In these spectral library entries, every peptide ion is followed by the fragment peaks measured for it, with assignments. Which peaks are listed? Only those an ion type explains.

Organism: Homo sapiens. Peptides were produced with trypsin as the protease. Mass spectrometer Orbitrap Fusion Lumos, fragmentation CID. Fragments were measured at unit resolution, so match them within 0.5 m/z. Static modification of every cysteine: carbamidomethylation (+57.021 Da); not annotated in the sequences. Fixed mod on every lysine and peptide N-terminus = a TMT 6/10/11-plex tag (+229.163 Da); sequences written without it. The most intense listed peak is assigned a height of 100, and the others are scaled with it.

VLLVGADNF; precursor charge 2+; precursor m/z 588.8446
378.11 5 y3-NH3+
442.24 11 b2+
523.18 11 y5+
555.42 20 b3+
580.12 100 p-H2O++
622.17 11 y6+
654.53 30 b4+
711.64 6 b5+
782.55 21 b6+
897.45 8 b7+
1011.52 7 b8+
Estimated confidence: very strong